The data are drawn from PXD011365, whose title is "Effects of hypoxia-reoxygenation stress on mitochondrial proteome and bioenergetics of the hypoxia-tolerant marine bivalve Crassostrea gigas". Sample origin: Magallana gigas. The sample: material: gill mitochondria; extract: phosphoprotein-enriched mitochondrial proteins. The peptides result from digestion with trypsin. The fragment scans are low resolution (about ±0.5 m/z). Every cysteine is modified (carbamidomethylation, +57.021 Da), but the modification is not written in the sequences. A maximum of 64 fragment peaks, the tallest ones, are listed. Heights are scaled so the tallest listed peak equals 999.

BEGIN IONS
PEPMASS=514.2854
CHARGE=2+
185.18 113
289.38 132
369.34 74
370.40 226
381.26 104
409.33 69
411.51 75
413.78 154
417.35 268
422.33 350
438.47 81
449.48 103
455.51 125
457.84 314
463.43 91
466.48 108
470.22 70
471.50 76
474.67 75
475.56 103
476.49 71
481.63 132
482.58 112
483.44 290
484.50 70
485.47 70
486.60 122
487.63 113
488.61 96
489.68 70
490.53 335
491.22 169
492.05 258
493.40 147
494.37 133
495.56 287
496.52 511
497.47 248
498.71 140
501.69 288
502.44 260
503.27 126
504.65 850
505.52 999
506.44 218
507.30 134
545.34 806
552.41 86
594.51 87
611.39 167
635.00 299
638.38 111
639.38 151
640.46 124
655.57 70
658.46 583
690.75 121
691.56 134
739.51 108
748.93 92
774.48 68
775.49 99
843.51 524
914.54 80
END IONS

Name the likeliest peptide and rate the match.
IAGQIQQNR (99%)

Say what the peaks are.
- b2, 185.18
- y2, 289.38
- b4, 370.40
- y3, 417.35
- y7^2, 422.33
- y8^2, 457.84
- b5, 483.44
- b5 isotope, 484.50
- prec-18^2, 505.52
- y4, 545.34
- b6, 611.39
- y5, 658.46
- b7, 739.51
- y7, 843.51
- y8, 914.54